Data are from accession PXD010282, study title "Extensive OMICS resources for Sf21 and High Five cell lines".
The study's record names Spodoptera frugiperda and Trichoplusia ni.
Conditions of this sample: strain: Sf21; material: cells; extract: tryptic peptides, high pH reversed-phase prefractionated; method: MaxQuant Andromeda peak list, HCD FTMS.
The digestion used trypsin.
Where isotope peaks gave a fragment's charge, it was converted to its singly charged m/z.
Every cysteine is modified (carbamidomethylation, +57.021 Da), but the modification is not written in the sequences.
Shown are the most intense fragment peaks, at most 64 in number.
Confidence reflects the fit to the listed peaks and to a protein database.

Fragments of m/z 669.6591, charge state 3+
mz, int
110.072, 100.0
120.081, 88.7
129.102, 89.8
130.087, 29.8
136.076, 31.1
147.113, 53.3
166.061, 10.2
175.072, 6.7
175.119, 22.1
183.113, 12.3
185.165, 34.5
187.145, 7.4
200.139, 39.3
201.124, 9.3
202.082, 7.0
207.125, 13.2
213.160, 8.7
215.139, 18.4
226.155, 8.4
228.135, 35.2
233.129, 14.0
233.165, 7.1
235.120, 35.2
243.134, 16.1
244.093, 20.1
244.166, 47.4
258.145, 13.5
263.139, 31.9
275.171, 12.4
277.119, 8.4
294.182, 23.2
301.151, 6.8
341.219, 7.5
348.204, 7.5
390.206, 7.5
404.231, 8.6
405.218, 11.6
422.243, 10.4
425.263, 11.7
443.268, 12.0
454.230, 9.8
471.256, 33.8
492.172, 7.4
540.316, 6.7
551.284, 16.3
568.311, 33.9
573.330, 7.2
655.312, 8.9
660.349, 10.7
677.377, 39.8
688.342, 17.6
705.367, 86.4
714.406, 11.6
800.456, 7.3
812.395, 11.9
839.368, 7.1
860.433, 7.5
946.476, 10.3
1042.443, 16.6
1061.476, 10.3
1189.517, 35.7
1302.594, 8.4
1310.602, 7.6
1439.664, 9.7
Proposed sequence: KGDAVPHIFDDNFEQFK (high)
Elemental formula: C92H131N23O28; Bond coverage: 12 of 16; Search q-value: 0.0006
Marked peaks:
ion	m/z
y1+	147.113
y2+	294.182
y3+	422.243
y4+	551.284
y6+	812.395
y8+	1042.443
y9+	1189.517
y10+	1302.594
y11+	1439.664
b3+	301.151
b5+	471.256
b6+	568.311
b7+	705.367
b12++	655.312
y1-H2O+	129.102
y1-NH3+	130.087
y3-H2O+	404.231
y3-NH3+	405.218
b5-NH3+	454.230
b7-NH3+	688.342
a6+	540.316
a7+	677.377
int. PH-CO	207.125
int. PH	235.120
int. GDA	244.093
int. FE	277.119
int. PHI	348.204
int. FDDN	492.172
Imm-H	110.072
Imm-F	120.081